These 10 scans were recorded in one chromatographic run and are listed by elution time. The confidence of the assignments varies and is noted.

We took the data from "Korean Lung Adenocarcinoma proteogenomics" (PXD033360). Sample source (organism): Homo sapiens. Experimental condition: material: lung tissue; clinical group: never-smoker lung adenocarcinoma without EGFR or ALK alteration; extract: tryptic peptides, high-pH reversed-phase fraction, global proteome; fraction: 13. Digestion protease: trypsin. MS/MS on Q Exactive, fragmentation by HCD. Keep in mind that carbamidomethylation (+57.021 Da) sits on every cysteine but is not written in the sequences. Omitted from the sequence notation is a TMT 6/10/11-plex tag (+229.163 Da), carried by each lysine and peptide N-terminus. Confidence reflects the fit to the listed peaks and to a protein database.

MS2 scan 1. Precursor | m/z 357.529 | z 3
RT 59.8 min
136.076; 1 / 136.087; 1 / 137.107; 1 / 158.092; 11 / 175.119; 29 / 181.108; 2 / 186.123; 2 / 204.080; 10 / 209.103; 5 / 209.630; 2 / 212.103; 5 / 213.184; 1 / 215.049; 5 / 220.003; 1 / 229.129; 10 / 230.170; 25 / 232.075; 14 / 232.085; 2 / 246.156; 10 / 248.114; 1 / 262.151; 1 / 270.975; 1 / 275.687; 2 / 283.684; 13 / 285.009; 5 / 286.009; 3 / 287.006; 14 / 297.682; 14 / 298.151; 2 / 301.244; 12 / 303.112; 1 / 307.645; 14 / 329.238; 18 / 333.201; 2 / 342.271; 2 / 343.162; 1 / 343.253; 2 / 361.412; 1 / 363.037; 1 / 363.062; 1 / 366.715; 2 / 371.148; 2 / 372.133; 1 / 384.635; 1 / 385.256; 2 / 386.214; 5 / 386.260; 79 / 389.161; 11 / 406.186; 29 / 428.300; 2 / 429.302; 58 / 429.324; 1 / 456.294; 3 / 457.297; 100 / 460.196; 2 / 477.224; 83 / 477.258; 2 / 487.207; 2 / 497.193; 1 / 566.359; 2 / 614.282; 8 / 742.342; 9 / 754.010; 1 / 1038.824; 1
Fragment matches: 175.119: y1 +R, 246.156: y2 +A, 406.186: y3 +C, 477.224: y4 +A, 614.282: y5 +H, 307.645: y5 2+, 343.162: y6 2+ +A, 742.342: y7 +G, 329.238: b1 +V, 386.260: b2 +G, 457.297: b3 +A, 297.682: b4 2+ +H, 333.201: b5 2+ +A, 158.092: y1-NH3, 229.129: y2-NH3, 389.161: y3-NH3, 460.196: y4-NH3, 301.244: a1, 429.302: a3, 181.108: internal AH-CO, 204.080: internal AC-CO, 209.103: internal AH, 232.075: internal AC, 303.112: internal ACA, 230.170: intact tag
Peptide matches:
- VGAHACAR (99%)
Modified residues: only the fixed ones | Protein: NF-kappa-B inhibitor beta (NFKBIB, Q15653) | Residues the ladder does not order: none

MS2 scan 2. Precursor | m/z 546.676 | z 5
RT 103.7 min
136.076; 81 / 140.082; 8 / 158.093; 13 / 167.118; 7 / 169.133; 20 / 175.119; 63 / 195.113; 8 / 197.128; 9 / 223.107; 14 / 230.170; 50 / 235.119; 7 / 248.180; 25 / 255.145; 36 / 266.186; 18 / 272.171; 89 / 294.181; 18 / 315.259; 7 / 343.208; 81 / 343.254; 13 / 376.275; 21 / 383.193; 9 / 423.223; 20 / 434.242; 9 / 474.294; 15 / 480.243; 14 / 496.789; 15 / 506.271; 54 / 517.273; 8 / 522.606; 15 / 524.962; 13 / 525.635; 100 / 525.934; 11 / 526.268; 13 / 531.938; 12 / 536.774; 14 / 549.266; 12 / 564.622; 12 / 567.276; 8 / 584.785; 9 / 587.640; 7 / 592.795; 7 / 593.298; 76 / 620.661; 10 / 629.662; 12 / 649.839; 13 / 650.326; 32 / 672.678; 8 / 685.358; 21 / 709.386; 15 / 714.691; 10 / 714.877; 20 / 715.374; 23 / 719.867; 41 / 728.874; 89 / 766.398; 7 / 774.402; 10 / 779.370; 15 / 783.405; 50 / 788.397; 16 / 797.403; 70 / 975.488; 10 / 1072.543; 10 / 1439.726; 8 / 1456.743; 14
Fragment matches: 175.119: y1 +R, 272.171: y2 +P, 343.208: y3 +A, 506.271: y4 +Y, 593.298: y5 +S, 650.326: y6 +G, 779.370: y7 +E, 975.488: y9 +PV, 1072.543: y10 +P, 536.774: y10 2+, 343.254: b1 +L, 474.294: b2 +M, 158.093: y1-NH3, 255.145: y2-NH3, 1456.743: b11-CH4SO, 315.259: a1, 294.181: internal PPV, 383.193: internal PVEG, 423.223: internal PPVE, 480.243: internal PPVEG, 567.276: internal PPVEGS, 136.076: imm Y, 230.170: intact tag
Peptide matches:
- LMENM[+15.9949]RNDIASHPPVEGSYAPR (85%)
- another sequence or form (15%)
Modified residues: oxidation on M5 | Protein: Staphylococcal nuclease domain-containing protein 1 (SND1, Q7KZF4) | Residues the ladder does not order: E3-H12, P14-V15

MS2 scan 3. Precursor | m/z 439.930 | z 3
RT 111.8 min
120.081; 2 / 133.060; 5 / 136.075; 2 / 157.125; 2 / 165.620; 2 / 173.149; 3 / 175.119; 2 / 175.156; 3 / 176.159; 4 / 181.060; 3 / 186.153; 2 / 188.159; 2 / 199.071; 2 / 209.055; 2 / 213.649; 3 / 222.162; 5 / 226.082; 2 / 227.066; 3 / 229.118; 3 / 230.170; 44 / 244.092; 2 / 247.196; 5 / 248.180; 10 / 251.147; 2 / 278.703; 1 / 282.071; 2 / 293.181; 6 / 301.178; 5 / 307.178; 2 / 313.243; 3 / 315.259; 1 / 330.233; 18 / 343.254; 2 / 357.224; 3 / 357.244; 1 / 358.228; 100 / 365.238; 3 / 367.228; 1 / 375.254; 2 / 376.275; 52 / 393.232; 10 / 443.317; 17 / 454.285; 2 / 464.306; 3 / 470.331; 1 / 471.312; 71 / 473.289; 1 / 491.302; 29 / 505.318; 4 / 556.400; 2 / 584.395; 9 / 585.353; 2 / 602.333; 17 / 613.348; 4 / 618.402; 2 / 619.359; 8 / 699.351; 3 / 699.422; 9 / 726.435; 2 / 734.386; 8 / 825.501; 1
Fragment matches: 376.275: y1 +K, 491.302: y2 +D, 619.359: y3 +Q, 734.386: y4 +D, 358.228: b1 +Q, 471.312: b2 +I, 584.395: b3 +I, 699.422: b4 +D, 473.289: y2-H2O, 602.333: y3-NH3, 301.178: y3-H2O 2+, 454.285: b2-NH3, 330.233: a1, 443.317: a2, 556.400: a3, 229.118: internal ID, 244.092: internal DQ, 230.170: intact tag
Peptide matches:
- QIIDQDK (99%)
Modified residues: only the fixed ones | Protein: Tight junction protein 1 (TJP1, Q07157) | Residues the ladder does not order: none

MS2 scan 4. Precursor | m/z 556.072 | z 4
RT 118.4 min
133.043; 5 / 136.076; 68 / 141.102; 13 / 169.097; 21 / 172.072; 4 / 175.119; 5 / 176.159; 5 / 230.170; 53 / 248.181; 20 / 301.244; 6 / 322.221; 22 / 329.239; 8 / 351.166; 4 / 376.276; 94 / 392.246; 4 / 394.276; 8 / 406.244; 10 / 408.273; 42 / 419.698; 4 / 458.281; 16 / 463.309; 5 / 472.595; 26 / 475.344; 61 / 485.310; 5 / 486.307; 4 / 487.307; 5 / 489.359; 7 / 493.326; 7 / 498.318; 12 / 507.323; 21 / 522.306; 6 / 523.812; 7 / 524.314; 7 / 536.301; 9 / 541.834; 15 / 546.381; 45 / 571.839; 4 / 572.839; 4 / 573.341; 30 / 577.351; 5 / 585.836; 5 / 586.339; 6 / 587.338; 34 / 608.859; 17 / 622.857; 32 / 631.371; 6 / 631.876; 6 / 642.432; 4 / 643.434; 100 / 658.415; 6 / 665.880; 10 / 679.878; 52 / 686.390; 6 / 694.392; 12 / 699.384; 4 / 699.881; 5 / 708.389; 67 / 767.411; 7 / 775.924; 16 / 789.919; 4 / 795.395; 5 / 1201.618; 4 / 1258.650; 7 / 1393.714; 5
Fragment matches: 376.276: y1 +K, 475.344: y2 +V, 546.381: y3 +A, 643.434: y4 +P, 322.221: y4 2+, 329.239: b1 +V, 458.281: b2 +E, 408.273: b3 2+ +K, 507.323: b5 2+ +PT, 587.338: b6 2+ +C, 622.857: b7 2+ +A, 679.878: b8 2+ +N, 708.389: b9 2+ +G, 789.919: b10 2+ +Y, 498.318: b5-H2O 2+, 699.384: b9-H2O 2+, 699.881: b9-NH3 2+, 301.244: a1, 141.102: internal PA-CO, 169.097: internal PA, 172.072: internal NG, 487.307: internal EK, 133.043: imm C(cam), 136.076: imm Y, 230.170: intact tag
Peptide matches:
- VEKPTCANGYPAVK (99%)
Modified residues: only the fixed ones | Protein: Mucin-5AC (MUC5AC, P98088) | Residues the ladder does not order: P4-T5

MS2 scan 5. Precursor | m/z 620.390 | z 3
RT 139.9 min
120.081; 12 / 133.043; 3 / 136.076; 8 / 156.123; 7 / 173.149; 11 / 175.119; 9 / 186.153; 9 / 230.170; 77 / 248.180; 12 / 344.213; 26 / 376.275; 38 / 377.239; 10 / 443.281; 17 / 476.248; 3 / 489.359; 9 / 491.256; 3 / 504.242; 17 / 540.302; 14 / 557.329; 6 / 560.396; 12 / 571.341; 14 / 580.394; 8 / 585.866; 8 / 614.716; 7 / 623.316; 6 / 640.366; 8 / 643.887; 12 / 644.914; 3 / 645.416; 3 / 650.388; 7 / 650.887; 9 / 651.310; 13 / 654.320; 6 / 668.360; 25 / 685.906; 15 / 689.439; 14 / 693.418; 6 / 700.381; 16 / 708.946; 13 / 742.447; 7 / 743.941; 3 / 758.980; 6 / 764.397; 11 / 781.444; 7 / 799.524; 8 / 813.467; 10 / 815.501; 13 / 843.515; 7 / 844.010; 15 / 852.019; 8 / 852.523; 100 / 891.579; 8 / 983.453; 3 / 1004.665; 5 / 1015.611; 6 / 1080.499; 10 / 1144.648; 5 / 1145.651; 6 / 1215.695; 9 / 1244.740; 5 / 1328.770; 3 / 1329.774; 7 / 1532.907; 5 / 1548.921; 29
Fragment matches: 376.275: y1 +K, 489.359: y2 +I, 560.396: y3 +A, 689.439: y4 +E, 580.394: y6 2+ +LK, 644.914: y7 2+ +E, 708.946: y8 2+ +Q, 344.213: b1 +N, 443.281: b2 +V, 571.341: b3 +Q, 700.381: b4 +E, 813.467: b5 +L, 585.866: b6 2+ +K, 650.388: b7 2+ +E, 685.906: b8 2+ +A, 742.447: b9 2+ +I, 614.716: p-NH3 3+, 230.170: intact tag, 645.416: y7 2+ 13C, 650.887: b7 2+ 13C
Peptide matches:
- NVQELKEAIK (99%)
Modified residues: only the fixed ones | Protein: Collagen alpha-1(VI) chain (COL6A1, P12109) | Residues the ladder does not order: none

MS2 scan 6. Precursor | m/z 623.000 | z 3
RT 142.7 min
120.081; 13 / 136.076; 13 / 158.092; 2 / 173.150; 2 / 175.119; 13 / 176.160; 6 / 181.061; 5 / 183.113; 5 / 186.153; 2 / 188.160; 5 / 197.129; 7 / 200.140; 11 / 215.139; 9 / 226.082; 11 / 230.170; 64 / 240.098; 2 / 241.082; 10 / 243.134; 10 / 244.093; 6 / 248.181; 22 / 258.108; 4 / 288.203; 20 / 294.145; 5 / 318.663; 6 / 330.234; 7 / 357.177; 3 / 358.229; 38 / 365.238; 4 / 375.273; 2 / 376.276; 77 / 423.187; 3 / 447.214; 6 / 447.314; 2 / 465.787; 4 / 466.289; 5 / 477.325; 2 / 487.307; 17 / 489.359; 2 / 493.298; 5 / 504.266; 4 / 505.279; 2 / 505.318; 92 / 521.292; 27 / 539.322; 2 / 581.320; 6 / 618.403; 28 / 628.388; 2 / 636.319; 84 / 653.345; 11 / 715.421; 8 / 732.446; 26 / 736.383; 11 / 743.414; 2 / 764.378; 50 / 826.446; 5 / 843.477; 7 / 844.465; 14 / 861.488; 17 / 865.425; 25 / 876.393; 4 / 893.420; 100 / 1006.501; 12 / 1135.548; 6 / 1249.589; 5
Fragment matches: 376.276: y1 +K, 505.318: y2 +E, 618.403: y3 +L, 732.446: y4 +N, 861.488: y5 +E, 358.229: b1 +Q, 521.292: b2 +Y, 636.319: b3 +D, 764.378: b4 +Q, 893.420: b5 +E, 1006.501: b6 +I, 1135.548: b7 +E, 1249.589: b8 +N, 487.307: y2-H2O, 715.421: y4-NH3, 843.477: y5-H2O, 844.465: y5-NH3, 504.266: b2-NH3, 876.393: b5-NH3, 330.234: a1, 493.298: a2, 736.383: a4, 865.425: a5, 215.139: internal EI-CO, 240.098: internal QE-H2O, 243.134: internal EI, 244.093: internal DQ, 258.108: internal QE, 357.177: internal IEN, 136.076: imm Y, 230.170: intact tag
Peptide matches:
- QYDQEIENLEK (99%)
Modified residues: only the fixed ones | Protein: STE20-like serine/threonine-protein kinase (SLK, Q9H2G2) | Residues the ladder does not order: none

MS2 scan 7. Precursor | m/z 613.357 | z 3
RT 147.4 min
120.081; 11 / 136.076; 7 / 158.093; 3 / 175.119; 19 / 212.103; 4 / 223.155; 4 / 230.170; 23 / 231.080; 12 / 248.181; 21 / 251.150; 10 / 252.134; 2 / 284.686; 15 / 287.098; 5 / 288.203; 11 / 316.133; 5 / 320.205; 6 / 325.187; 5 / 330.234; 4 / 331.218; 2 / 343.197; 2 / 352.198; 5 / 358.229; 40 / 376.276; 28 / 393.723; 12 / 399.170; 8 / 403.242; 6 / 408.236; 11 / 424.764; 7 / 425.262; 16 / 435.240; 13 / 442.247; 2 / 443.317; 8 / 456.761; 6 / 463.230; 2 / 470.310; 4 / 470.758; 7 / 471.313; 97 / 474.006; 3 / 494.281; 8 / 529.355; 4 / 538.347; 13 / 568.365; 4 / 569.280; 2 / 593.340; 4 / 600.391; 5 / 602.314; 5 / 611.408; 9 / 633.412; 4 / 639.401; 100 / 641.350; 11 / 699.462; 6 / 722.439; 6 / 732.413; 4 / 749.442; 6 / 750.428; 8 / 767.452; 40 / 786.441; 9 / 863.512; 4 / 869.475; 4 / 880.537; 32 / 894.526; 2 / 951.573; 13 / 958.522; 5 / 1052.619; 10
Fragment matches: 175.119: y1 +R, 288.203: y2 +L, 425.262: y3 +H, 538.347: y4 +L, 767.452: y6 +QT, 880.537: y7 +L, 951.573: y8 +A, 1052.619: y9 +T, 494.281: y13 3+, 358.229: b1 +Q, 471.313: b2 +L, 568.365: b3 +P, 639.401: b4 +A, 786.441: b5 +M[+15.9949], 958.522: b7 +TA, 158.093: y1-NH3, 408.236: y3-NH3, 749.442: y6-H2O, 750.428: y6-NH3, 863.512: y7-NH3, 732.413: y13-NH3 2+, 722.439: b5-CH4SO, 869.475: b6-H2O, 894.526: b7-CH4SO, 330.234: a1, 443.317: a2, 611.408: a4, 223.155: internal LH-CO, 251.150: internal LH, 316.133: internal PAM[+15.9949], 325.187: internal LQT-H2O, 343.197: internal LQT, 352.198: internal TLH, 230.170: intact tag
Peptide matches:
- QLPAM[+15.9949]TALQTLHLR (99%)
Modified residues: oxidation on M5 | Protein: Protein flightless-1 homolog (FLII, Q13045) | Residues the ladder does not order: Q9-T10

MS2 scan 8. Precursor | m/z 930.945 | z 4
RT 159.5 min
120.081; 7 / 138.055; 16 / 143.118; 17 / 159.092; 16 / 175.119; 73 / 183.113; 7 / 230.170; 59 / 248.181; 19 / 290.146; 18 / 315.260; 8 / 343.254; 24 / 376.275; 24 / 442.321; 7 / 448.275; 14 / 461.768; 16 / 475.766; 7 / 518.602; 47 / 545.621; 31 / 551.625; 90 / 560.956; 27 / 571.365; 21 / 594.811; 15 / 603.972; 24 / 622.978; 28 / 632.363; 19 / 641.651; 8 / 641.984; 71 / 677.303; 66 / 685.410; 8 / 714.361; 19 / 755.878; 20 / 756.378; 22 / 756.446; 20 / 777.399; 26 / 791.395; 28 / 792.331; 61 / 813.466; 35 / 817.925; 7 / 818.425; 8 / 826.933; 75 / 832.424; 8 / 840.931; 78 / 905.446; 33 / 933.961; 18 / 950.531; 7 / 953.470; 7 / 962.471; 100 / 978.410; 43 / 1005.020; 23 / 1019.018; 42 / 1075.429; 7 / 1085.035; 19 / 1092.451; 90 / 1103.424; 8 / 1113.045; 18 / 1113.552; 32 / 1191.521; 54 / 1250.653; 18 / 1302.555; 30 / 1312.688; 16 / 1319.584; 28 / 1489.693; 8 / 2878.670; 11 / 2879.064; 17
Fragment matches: 175.119: y1 +R, 290.146: y2 +D, 677.303: y5 +CNL, 792.331: y6 +D, 978.410: y7 +W, 1092.451: y8 +N, 1191.521: y9 +V, 1319.584: y10 +Q, 1489.693: y12 +GI, 343.254: b1 +I, 442.321: b2 +V, 571.365: b3 +E, 685.410: b4 +N, 756.446: b5 +A, 813.466: b6 +G, 950.531: b7 +H, 475.766: b7 2+, 1312.688: b10 +SFQ, 714.361: b11 2+ +D, 1075.429: y8-NH3, 1302.555: y10-NH3, 315.260: a1, 120.081: imm F, 159.092: imm W, 230.170: intact tag
Peptide matches:
- IVENAGHSFQDM[+15.9949]AVEGGIMGIQVNWDCNLDR (50%)
- IVENAGHSFQDMAVEGGIM[+15.9949]GIQVNWDCNLDR (45%)
Protein: P2X purinoceptor 4 (P2RX4, Q99571)

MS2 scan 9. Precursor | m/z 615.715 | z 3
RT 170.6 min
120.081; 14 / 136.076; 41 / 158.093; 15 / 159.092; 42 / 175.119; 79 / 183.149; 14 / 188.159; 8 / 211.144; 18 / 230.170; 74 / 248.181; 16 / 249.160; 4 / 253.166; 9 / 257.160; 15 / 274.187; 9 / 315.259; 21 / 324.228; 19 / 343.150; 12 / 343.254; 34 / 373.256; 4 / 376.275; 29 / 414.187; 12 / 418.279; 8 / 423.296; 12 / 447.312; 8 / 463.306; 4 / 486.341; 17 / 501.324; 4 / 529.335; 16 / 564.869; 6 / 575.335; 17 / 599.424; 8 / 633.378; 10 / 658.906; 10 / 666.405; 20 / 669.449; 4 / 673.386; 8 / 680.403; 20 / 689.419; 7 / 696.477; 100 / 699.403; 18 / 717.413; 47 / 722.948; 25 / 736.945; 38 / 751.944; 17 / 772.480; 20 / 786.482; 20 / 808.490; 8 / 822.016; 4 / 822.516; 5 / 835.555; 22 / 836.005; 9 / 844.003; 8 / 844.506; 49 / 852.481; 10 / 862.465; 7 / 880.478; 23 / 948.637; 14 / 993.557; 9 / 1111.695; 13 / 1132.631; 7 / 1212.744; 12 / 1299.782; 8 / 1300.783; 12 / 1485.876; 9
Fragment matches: 175.119: y1 +R, 274.187: y2 +V, 373.256: y3 +V, 486.341: y4 +L, 599.424: y5 +L, 696.477: y6 +P, 564.869: y9 2+ +YLR, 658.906: y11 2+ +ST, 751.944: y12 2+ +W, 343.254: b1 +L, 529.335: b2 +W, 717.413: b4 +ST, 880.478: b5 +Y, 993.557: b6 +L, 575.335: b7 2+ +R, 680.403: b9 2+ +PL, 736.945: b10 2+ +L, 786.482: b11 2+ +V, 836.005: b12 2+ +V, 158.093: y1-NH3, 257.160: y2-NH3, 835.555: y7-NH3, 418.279: y7-NH3 2+, 948.637: y8-NH3, 1111.695: y9-NH3, 1212.744: y10-NH3, 1299.782: y11-NH3, 699.403: b4-H2O, 862.465: b5-H2O, 1132.631: b7-NH3, 315.259: a1, 689.419: a4, 852.481: a5, 183.149: internal PL-CO, 211.144: internal PL, 324.228: internal PLL, 423.296: internal PLLV, 136.076: imm Y, 159.092: imm W, 230.170: intact tag, 1300.783: y11-NH3 13C
Peptide matches:
- LWSTYLRPLLVVR (99%)
Modified residues: only the fixed ones | Protein: Glutaminyl-peptide cyclotransferase-like protein (QPCTL, Q9NXS2) | Residues the ladder does not order: S3-T4

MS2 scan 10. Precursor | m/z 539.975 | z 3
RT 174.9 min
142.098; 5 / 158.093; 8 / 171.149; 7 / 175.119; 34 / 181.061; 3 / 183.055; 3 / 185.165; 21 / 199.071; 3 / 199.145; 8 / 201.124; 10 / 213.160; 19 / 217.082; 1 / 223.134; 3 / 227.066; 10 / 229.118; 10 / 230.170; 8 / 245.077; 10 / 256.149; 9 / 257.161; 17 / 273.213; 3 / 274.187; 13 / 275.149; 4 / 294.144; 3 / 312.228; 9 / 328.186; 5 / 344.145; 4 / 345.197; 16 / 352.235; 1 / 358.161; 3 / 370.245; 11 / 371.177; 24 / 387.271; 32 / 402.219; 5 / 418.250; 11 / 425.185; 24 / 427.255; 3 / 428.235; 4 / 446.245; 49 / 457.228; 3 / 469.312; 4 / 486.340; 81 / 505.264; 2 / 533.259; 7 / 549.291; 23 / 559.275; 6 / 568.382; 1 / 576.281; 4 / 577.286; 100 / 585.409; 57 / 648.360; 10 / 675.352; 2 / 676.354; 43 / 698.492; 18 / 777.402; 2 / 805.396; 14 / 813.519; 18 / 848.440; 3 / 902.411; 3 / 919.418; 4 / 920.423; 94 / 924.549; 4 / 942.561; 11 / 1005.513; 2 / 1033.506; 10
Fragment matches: 175.119: y1 +R, 274.187: y2 +V, 387.271: y3 +L, 486.340: y4 +V, 585.409: y5 +V, 698.492: y6 +L, 813.519: y7 +D, 942.561: y8 +E, 345.197: b1 +D, 446.245: b2 +T, 577.286: b3 +M, 676.354: b4 +V, 805.396: b5 +E, 920.423: b6 +D, 1033.506: b7 +L, 158.093: y1-NH3, 257.161: y2-NH3, 370.245: y3-NH3, 469.312: y4-NH3, 568.382: y5-NH3, 924.549: y8-H2O, 428.235: b2-H2O, 559.275: b3-H2O, 902.411: b6-H2O, 418.250: a2, 549.291: a3, 648.360: a4, 777.402: a5, 1005.513: a7, 171.149: internal VV-CO, 185.165: internal LV-CO, 199.145: internal VV, 201.124: internal VE-CO, 213.160: internal LV, 217.082: internal ED-CO, 227.066: internal ED-H2O, 229.118: internal VE, 245.077: internal ED, 312.228: internal LVV, 328.186: internal DLV, 344.145: internal VED, 358.161: internal EDL, 427.255: internal DLVV, 457.228: internal VEDL, 230.170: intact tag
Peptide matches:
- DTMVEDLVVLVR (99%)
Modified residues: only the fixed ones | Protein: Complement component C8 beta chain (C8B, P07358) | Residues the ladder does not order: none